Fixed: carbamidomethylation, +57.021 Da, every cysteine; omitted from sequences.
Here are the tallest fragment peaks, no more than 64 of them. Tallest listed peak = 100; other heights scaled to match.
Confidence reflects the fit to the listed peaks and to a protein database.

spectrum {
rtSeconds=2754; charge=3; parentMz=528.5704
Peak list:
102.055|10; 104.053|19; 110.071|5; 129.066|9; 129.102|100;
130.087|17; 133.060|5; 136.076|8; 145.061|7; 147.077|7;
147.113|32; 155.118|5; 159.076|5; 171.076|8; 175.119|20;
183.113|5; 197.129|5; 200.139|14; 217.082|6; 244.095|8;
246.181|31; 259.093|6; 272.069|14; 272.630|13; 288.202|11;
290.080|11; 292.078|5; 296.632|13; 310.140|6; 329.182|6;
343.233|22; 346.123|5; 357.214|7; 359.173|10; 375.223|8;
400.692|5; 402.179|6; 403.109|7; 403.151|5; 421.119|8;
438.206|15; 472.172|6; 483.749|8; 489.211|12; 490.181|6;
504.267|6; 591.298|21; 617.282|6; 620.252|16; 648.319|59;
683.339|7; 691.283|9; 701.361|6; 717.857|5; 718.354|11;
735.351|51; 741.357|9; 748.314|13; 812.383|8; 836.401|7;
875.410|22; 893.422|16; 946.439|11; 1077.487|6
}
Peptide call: AKECMAGTSGSEEVK
ID confidence: high, 99%
Modifications: only the fixed ones
Elemental formula: C62H106N18O26S2
Theoretical neutral mass: 1582.6967 Da
Bonds covered: 13 of 14
Protein match: Kinectin (KTN1, Q86UP2)
Protein positions: 1102-1116
Protein's organism: Homo sapiens
Measured neutral mass: 1582.689 Da
Fragment assignments:
102.06 → imm E
104.05 → imm M
129.07 → int(AG)
129.10 → y_1-18
130.09 → y_1-17
145.06 → int(SG)
147.11 → y_1
159.08 → int(GT)
183.11 → b_2-17
200.14 → b_2
217.08 → int(SE)
246.18 → y_2
259.09 → int(EE)
272.07 → int(EC-18)
290.08 → int(EC)
292.08 → int(CM)
329.18 → b_3
346.12 → int(SEE)
357.21 → y_3-18
359.17 → y_7-18^2
375.22 → y_3
403.11 → int(ECM-18)
421.12 → int(ECM)
438.21 → y_9-18^2
489.21 → b_4
504.27 → y_4
591.30 → y_5
620.25 → b_5
648.32 → y_6
691.28 → b_6
735.35 → y_7
748.31 → b_7
836.40 → y_8
875.41 → y_9-18
893.42 → y_9
946.44 → y_10-18
1077.49 → y_11-18

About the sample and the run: This sample is of Homo sapiens origin. The sample: material: cell line; strain: PEO4. Digestion: trypsin. Fragmented using HCD.